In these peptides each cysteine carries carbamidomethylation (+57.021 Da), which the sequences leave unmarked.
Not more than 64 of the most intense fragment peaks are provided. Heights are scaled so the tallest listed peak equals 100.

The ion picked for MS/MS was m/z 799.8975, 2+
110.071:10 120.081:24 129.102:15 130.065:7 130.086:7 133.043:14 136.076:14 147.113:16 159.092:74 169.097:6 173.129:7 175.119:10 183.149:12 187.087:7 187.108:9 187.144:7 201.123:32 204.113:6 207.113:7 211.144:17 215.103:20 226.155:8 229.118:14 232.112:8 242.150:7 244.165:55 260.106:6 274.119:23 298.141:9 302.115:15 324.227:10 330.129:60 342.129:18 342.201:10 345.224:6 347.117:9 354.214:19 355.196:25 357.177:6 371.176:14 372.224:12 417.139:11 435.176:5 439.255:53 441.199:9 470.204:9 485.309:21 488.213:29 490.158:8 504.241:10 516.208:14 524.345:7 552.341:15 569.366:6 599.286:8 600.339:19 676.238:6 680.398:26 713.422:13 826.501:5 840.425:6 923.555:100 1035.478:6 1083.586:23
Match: VDDWCPLLDIQPK
Probability correct: 0.99
Precursor mass error: -0.4 ppm
Explained intensity: 79%
From protein: Transmembrane protein 186 (LOC118264158, A0A9R0EGF8)
Residues the ladder does not order: V1-D2
Ions assigned:
147.113 y1
244.165 y2
372.224 y3
485.309 y4
600.339 y5
713.422 y6
826.501 y7
923.555 y8
1083.586 y9
215.103 b2
330.129 b3
516.208 b4
676.238 b5
129.102 y1-H2O
130.086 y1-NH3
226.155 y2-H2O
354.214 y3-H2O
355.196 y3-NH3
187.108 a2
488.213 a4
183.149 int. PL-CO
201.123 int. LD-CO
211.144 int. PL
229.118 int. LD
242.150 int. IQ
274.119 int. DW-CO
302.115 int. DW
324.227 int. PLL
342.201 int. LLD
347.117 int. WC
357.177 int. DIQ
371.176 int. CPL
417.139 int. DDW
439.255 int. PLLD
552.341 int. PLLDI
680.398 int. PLLDIQ
133.043 imm. C(cam)
159.092 imm. W

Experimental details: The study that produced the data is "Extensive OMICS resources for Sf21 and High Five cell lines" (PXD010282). Organisms in this study: Spodoptera frugiperda and Trichoplusia ni. The sample: strain: Sf21; material: cells; extract: tryptic peptides, high pH reversed-phase prefractionated; method: MaxQuant Andromeda peak list, HCD FTMS. Protease for the digest: trypsin. Multiply charged fragments may be listed at their singly charged m/z, since the data were charge-deconvoluted.